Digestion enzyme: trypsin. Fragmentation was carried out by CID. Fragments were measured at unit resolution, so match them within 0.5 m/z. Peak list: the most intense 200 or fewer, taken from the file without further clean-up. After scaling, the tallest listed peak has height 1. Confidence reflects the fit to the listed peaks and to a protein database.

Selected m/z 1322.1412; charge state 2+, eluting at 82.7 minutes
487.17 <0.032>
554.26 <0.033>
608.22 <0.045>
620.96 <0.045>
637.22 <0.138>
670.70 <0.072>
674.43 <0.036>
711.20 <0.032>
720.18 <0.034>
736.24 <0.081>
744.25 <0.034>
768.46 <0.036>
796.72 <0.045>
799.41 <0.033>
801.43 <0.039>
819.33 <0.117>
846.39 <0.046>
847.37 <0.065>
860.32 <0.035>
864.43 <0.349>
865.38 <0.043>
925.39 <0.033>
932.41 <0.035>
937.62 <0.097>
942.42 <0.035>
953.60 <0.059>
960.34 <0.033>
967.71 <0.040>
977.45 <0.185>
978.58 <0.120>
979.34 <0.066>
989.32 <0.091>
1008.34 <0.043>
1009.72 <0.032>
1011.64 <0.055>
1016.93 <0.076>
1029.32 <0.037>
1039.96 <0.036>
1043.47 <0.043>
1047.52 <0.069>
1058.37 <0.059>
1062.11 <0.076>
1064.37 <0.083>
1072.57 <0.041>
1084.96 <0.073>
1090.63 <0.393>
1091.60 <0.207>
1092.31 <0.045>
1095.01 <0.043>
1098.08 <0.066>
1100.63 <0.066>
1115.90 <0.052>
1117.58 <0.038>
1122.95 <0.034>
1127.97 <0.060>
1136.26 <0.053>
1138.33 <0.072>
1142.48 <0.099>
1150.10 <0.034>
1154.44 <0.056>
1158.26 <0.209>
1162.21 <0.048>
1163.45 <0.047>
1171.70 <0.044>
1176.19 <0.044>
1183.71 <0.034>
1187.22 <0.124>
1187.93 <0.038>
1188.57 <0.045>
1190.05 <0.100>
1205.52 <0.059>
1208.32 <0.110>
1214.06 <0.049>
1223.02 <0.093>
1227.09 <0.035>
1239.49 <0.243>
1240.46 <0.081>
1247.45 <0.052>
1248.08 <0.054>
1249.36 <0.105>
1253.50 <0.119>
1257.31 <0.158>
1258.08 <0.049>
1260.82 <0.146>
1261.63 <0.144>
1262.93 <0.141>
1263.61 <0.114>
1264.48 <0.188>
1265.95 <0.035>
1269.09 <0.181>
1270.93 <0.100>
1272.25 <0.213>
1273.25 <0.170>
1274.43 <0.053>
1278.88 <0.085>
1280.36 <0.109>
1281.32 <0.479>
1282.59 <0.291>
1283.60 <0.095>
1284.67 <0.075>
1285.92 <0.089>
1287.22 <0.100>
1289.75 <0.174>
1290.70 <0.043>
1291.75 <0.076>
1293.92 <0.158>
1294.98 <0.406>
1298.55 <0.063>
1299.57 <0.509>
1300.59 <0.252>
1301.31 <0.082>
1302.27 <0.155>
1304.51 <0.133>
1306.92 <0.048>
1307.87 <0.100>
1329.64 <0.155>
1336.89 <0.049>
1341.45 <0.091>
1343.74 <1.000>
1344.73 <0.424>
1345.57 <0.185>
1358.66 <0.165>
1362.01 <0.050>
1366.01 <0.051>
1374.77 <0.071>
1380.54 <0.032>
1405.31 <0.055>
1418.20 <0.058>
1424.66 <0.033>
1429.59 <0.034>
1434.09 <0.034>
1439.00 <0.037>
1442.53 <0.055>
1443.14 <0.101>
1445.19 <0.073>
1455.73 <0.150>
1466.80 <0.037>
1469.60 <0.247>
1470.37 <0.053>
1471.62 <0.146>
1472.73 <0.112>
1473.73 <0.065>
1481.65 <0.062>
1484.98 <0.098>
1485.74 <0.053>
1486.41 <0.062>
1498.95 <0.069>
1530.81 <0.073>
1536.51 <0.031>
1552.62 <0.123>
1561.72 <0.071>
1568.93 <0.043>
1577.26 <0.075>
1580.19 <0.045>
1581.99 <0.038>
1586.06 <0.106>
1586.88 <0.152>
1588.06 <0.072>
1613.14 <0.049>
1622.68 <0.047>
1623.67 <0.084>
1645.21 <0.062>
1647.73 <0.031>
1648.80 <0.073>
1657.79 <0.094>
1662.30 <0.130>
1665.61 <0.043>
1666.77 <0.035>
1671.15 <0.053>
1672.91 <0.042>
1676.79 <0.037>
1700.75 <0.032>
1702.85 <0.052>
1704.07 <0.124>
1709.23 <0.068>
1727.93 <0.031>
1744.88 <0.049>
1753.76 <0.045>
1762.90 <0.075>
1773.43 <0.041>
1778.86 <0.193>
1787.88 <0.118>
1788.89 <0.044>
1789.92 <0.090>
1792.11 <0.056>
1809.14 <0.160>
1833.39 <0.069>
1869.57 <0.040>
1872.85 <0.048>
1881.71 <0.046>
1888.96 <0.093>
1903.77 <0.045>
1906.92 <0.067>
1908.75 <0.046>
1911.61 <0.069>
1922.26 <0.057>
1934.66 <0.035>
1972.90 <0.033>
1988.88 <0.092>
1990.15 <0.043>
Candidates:
  EQVFSTYSDNQPGVLIQVFEGER via the M+1 peak	good, 90%
Elemental formula: C117H176N30O40 | Calculated monoisotopic mass: 2641.2660 Da | Share of listed intensity explained: 29% | Bonds covered: 9 of 22 | Residues whose order the peaks leave open: Q2-Y7, D9-Q11, P12-V14, F19-R23
Fragment ions: 487.17 is b4-NH3 | 637.22 is y5 | 846.39 is y7-H2O | 847.37 is y7-NH3 | 864.43 is y7 | 865.38 is y7 iso1 | 925.39 is b8-NH3 | 942.42 is b8 | 977.45 is y8 | 978.58 is y8 iso1 | 1072.57 is y9-H2O | 1090.63 is y9 | 1091.60 is y9 iso1 | 1154.44 is b10-NH3 | 1171.70 is y10-H2O | 1257.31 is y22^2 | 1282.59 is b11-NH3 | 1283.60 is b11-NH3 iso1 | 1299.57 is b11 | 1300.59 is b11 iso1 | 1343.74 is y12 | 1344.73 is y12 iso1 | 1552.62 is b14 | 1647.73 is b15-H2O | 1648.80 is b15-NH3 | 1778.86 is b16 | 1787.88 is y16 | 1788.89 is y16 iso1 | 1888.96 is b17-H2O | 1906.92 is b17 | 1988.88 is b18-NH3